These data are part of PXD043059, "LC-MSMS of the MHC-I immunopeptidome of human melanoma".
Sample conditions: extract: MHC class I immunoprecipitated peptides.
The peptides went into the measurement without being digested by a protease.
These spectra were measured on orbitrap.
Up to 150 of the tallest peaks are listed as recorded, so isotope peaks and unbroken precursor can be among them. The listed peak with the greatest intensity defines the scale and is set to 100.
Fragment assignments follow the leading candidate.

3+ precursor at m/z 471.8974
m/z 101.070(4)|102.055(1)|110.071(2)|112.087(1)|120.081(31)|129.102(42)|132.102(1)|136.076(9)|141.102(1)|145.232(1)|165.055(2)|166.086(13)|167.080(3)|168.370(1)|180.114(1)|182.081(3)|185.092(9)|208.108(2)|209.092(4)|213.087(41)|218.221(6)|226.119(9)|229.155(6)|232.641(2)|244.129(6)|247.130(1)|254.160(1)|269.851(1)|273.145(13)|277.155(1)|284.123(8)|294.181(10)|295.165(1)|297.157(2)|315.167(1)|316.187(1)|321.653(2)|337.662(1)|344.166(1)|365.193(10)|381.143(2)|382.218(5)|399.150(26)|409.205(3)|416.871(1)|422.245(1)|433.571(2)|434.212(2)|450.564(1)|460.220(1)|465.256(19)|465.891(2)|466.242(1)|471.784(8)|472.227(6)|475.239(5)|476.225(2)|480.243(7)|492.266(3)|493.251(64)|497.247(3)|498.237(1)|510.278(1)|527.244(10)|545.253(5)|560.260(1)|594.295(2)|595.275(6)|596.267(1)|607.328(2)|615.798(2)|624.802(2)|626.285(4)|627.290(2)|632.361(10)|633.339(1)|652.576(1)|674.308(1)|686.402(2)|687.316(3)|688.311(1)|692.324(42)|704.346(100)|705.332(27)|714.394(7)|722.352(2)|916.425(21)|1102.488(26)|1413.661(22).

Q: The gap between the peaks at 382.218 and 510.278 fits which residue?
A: Delta = 128.060; match: glutamine (Q) (residue mass 128.059).

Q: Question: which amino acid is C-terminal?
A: Phenylalanine, written F.

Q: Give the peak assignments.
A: 101.070 [a1] | 112.087 [R-NH3 immonium] | 120.081 [F immonium] | 166.086 [y1] | 185.092 [int. PD-CO] | 208.108 [b2-H2O] | 209.092 [b2-NH3] | 213.087 [int. PD] | 226.119 [b2] | 244.129 [int. DK] | 247.130 [b4-NH3(2+)] | 254.160 [int. PR] | 277.155 [y2-NH3] | 284.123 [int. PDA] | 294.181 [y2] | 295.165 [b5-H2O(2+)] | 315.167 [int. ADK] | 337.662 [y6-H2O(2+)] | 365.193 [b3-NH3] | 382.218 [b3] | 399.150 [int. DPDA] | 409.205 [y3] | 465.891 [p-H2O(3+)] | 480.243 [y4] | 492.266 [b4-H2O] | 493.251 [b4-NH3] | 497.247 [int. RQPD] | 510.278 [b4] | 527.244 [int. PDADK] | 594.295 [int. PRQPD] | 595.275 [y5] | 607.328 [b5] | 615.798 [b11-H2O(2+)] | 624.802 [b11(2+)] | 674.308 [y6-H2O] | 692.324 [y6] | 704.346 [b6-H2O] | 705.332 [b6-NH3] | 722.352 [b6] | 916.425 [b8-H2O] | 1102.488 [b10-H2O]

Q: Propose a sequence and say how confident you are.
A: QPRQPDPDADKF
Probability correct: 99%

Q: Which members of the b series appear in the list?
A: b2, b3, b4, b5, b6 and b11.

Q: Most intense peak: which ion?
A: Identity of m/z 704.346: b6-H2O - the first 6 residues (QPRQPD), charge 1+ after loss of water.

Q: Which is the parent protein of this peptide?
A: Protein prune homolog 2 (PRUNE2, Q8WUY3), residues 1911 to 1922.

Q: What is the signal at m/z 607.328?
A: The peak at m/z 607.328 is assigned to b5, which represents the first 5 residues (QPRQP), charge 1+.